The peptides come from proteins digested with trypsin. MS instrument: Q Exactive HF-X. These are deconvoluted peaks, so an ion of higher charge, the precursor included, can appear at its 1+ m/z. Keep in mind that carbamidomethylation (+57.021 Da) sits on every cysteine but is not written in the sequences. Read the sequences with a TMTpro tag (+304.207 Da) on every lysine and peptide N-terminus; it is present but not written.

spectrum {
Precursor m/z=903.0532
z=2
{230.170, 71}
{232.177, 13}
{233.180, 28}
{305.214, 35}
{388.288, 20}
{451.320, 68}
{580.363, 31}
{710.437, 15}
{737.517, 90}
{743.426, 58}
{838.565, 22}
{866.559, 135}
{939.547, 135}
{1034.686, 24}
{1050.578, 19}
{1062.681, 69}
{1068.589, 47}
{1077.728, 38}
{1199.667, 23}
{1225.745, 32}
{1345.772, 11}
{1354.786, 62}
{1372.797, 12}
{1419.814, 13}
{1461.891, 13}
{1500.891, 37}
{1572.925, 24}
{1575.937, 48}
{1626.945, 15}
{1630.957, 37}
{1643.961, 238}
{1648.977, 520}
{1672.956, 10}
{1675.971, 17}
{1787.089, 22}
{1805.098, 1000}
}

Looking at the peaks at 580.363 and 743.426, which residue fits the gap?
Observed difference: 163.063. Matching residue: tyrosine (Y). Residue mass: 163.063.

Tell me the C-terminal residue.
Lysine (K).

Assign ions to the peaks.
mz,ion
305.214,intact tag
451.320,y1
580.363,y2
737.517,b1
743.426,y3
838.565,a2
866.559,b2
939.547,y5
1034.686,a4
1050.578,y6-H2O
1062.681,b4
1068.589,y6
1225.745,b5
1354.786,b6
1805.098,parent

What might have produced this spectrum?
KEPVYEK
Assignment confidence: near certain

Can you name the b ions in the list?
b1, b2, b4, b5 and b6.